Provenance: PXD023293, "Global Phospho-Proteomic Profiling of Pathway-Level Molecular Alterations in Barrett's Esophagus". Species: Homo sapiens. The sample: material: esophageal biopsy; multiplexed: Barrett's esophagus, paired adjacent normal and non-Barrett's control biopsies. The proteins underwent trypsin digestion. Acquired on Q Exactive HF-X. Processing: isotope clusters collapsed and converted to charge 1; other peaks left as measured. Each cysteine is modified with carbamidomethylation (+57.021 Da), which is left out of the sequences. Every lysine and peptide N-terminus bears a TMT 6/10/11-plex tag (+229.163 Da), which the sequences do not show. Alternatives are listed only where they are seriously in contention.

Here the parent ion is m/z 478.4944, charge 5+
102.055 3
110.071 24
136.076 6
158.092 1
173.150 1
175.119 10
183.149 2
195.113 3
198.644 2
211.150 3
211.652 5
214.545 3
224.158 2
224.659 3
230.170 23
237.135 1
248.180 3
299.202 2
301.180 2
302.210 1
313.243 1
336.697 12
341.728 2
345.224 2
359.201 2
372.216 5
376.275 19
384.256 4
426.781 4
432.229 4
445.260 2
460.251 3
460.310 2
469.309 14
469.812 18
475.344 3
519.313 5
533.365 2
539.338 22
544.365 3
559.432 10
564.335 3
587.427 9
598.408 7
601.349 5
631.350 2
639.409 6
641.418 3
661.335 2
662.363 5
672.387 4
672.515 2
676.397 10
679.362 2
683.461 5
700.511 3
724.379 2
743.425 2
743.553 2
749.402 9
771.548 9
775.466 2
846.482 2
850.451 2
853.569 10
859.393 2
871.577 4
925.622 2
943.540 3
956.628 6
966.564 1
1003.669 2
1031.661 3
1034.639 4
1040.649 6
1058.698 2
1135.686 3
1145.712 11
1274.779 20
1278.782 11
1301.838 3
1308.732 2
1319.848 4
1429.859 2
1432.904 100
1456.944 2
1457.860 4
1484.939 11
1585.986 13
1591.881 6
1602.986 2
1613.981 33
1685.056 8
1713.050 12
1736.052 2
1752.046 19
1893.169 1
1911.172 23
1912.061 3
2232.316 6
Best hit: KPIGADSKEVHYK
Assignment confidence: 99%
Runners-up: none
Precursor error: +0.3 ppm
Bonds covered: 9 of 12
From protein: Four and a half LIM domains protein 1 (FHL1, Q13642)
Position in protein: 45-57
Taxon: Homo sapiens
Fragment matches: 1613.98 b9+, 110.07 immonium H, 230.17 tag ion, 539.34 y2+, 376.28 y1+, 1585.99 a9+, 1713.05 b10+, 1484.94 b8+, 676.40 y3+, 559.43 a1+, 587.43 b1+, 1685.06 a10+, 136.08 immonium Y, 1040.65 b6+, 1591.88 y10+, 601.35 y12+++, 102.06 immonium E, 925.62 b5+, 1456.94 a8+, 775.47 y4+